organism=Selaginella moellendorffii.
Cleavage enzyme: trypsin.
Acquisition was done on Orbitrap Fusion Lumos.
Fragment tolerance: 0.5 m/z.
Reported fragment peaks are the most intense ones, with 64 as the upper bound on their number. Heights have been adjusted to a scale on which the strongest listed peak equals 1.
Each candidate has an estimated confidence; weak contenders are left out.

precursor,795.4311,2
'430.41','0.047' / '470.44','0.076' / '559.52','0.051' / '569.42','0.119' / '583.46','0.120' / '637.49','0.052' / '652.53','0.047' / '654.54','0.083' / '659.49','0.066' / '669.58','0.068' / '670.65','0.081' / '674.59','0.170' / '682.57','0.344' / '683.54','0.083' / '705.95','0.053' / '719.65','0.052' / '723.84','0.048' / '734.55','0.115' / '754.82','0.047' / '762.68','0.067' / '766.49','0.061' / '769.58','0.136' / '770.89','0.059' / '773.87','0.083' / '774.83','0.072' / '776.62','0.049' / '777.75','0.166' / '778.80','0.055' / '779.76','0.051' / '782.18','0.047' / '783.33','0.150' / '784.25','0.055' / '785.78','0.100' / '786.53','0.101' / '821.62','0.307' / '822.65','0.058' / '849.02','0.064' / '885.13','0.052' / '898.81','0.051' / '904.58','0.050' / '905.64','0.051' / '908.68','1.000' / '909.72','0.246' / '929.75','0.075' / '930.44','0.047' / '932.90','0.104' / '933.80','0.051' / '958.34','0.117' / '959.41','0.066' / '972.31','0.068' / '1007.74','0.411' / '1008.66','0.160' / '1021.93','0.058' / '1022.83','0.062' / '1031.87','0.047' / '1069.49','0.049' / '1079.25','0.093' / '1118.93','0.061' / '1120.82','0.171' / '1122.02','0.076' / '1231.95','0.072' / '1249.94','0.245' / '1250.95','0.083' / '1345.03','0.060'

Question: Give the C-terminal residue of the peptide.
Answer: The residue is arginine (R).

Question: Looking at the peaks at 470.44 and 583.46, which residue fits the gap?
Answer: A residue mass of 113.08, that of leucine or isoleucine (L/I), matches the observed gap of 113.02.

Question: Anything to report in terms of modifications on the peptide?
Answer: No.

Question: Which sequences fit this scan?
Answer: AIGVELVSFDEALAR
Confidence in the match: confident

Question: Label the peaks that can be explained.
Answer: y4 at 430.41, b5 at 470.44, y5 at 559.52, b6 at 583.46, y6 at 674.59, b7 at 682.57, b7 iso1 at 683.54, b8 at 769.58, prec-H2O 2+ at 786.53, y7 at 821.62, y7 iso1 at 822.65, b9-H2O at 898.81, y8 at 908.68, y8 iso1 at 909.72, y9 at 1007.74, y9 iso1 at 1008.66, b10 at 1031.87, y10 at 1120.82, y11 at 1249.94, y11 iso1 at 1250.95, b13 at 1345.03

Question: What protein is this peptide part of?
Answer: D-3-phosphoglycerate dehydrogenase (SELMODRAFT_102593, D8RVU4), residues 266 to 280 (not unique: other genes encoding it, 1).